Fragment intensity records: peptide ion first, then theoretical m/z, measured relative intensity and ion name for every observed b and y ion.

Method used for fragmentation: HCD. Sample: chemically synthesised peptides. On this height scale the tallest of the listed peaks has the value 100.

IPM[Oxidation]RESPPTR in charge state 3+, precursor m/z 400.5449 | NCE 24
```text
	(175.119, 1) <y1>
	(211.144, 1) <b2>
	(235.640, 2) <y4++>
	(257.644, 1) <b4++>
	(276.167, 1) <y2>
	(322.165, 1) <b5++>
	(365.681, 1) <b6++>
	(373.219, 4) <y3>
	(414.208, 1) <b7++>
	(421.728, 1) <y7++>
	(470.272, 4) <y4>
	(495.245, 9) <y8++>
	(543.772, 100) <y9++>
	(557.304, 1) <y5>
	(643.323, 1) <b5>
	(686.347, 1) <y6>
	(730.355, 1) <b6>
```

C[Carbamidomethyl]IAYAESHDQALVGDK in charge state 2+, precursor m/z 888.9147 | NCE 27
```text
	(147.113, 18) <y1>
	(262.140, 16) <y2>
	(274.122, 76) <b2>
	(319.161, 73) <y3>
	(345.159, 100) <b3>
	(418.230, 48) <y4>
	(508.222, 28) <b4>
	(531.314, 19) <y5>
	(535.267, 3) <y10++>
	(579.260, 16) <b5>
	(588.243, 5) <b10++>
	(599.789, 3) <y11++>
	(602.351, 12) <y6>
	(623.761, 17) <b11++>
	(635.307, 16) <y12++>
	(680.304, 9) <b12++>
	(708.302, 10) <b6>
	(716.839, 47) <y13++>
	(730.409, 21) <y7>
	(752.357, 88) <y14++>
	(795.334, 5) <b7>
	(808.899, 5) <y15++>
	(845.436, 23) <y8>
	(932.393, 3) <b8>
	(982.495, 33) <y9>
	(1047.420, 18) <b9>
	(1069.527, 63) <y10>
	(1175.479, 12) <b10>
	(1198.570, 56) <y11>
	(1246.516, 22) <b11>
	(1269.607, 67) <y12>
	(1359.600, 36) <b12>
	(1432.670, 38) <y13>
	(1458.668, 34) <b13>
	(1503.707, 57) <y14>
	(1630.717, 4) <b15>
```

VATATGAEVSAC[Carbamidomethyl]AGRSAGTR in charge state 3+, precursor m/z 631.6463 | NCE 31
```text
	(171.113, 23) <b2>
	(175.119, 5) <y1>
	(272.160, 12) <b3>
	(343.198, 2) <b4>
	(491.257, 2) <y5>
	(503.746, 3) <y10++>
	(547.262, 18) <y11++>
	(596.796, 23) <y12++>
	(661.318, 27) <y13++>
	(696.836, 21) <y14++>
	(725.347, 87) <y15++>
	(775.871, 100) <y16++>
	(780.875, 2) <b17++>
	(811.389, 39) <y17++>
	(861.913, 63) <y18++>
	(897.432, 18) <y19++>
```

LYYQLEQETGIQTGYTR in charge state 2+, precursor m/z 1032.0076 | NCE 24
```text
	(175.119, 13) <y1>
	(276.167, 23) <y2>
	(277.155, 27) <b2>
	(439.230, 11) <y3>
	(440.218, 12) <b3>
	(496.251, 41) <y4>
	(568.277, 35) <b4>
	(597.299, 53) <y5>
	(681.361, 39) <b5>
	(725.358, 100) <y6>
	(748.373, 2) <y13++>
	(810.403, 38) <b6>
	(812.402, 25) <y14++>
	(838.442, 20) <y7>
	(893.934, 65) <y15++>
	(895.463, 73) <y8>
	(938.462, 23) <b7>
	(975.466, 8) <y16++>
	(996.511, 76) <y9>
	(1067.504, 32) <b8>
	(1125.553, 44) <y10>
	(1168.552, 23) <b9>
	(1225.573, 8) <b10>
	(1253.612, 53) <y11>
	(1338.658, 32) <b11>
	(1382.655, 54) <y12>
	(1466.716, 9) <b12>
	(1495.739, 21) <y13>
	(1567.764, 4) <b13>
	(1623.797, 5) <y14>
	(1624.785, 2) <b14>
	(1787.849, 2) <b15>
```

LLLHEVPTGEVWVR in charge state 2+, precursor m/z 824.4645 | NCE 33
```text
	(175.119, 9) <y1>
	(227.175, 13) <b2>
	(340.259, 1) <b3>
	(460.267, 2) <y3>
	(477.318, 10) <b4>
	(545.301, 1) <b10++>
	(559.335, 7) <y4>
	(606.361, 23) <b5>
	(654.838, 12) <y11++>
	(705.429, 10) <b6>
	(711.380, 2) <y12++>
	(745.399, 3) <y6>
	(846.447, 4) <y7>
	(943.500, 100) <y8>
	(1042.568, 40) <y9>
	(1171.611, 40) <y10>
	(1188.662, 1) <b11>
	(1308.670, 12) <y11>
	(1421.754, 4) <y12>
```

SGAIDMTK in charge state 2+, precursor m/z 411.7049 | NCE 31
```text
	(145.061, 97) <b2>
	(147.113, 32) <y1>
	(216.098, 35) <b3>
	(248.160, 60) <y2>
	(304.160, 4) <y5++>
	(379.201, 46) <y3>
	(494.228, 100) <y4>
	(607.312, 84) <y5>
	(678.349, 57) <y6>
	(735.371, 54) <y7>
```

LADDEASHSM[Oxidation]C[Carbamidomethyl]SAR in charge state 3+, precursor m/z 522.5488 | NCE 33
```text
	(175.119, 7) <y1>
	(185.128, 37) <b2>
	(300.155, 5) <b3>
	(333.188, 5) <y3>
	(432.676, 16) <y7++>
	(476.192, 17) <y8++>
	(493.219, 7) <y4>
	(511.711, 19) <y9++>
	(544.225, 5) <b5>
	(576.232, 19) <y10++>
	(633.746, 29) <y11++>
	(640.254, 5) <y5>
	(691.259, 100) <y12++>
	(696.264, 3) <b13++>
	(726.778, 94) <y13++>
	(727.286, 84) <y6>
	(864.345, 11) <y7>
	(951.377, 13) <y8>
	(1022.414, 5) <y9>
```

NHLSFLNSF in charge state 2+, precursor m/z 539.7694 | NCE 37
```text
	(166.086, 100) <y1>
	(252.109, 31) <b2>
	(253.118, 23) <y2>
	(365.193, 22) <b3>
	(452.225, 12) <b4>
	(599.294, 12) <b5>
	(712.378, 12) <b6>
	(826.421, 4) <b7>
```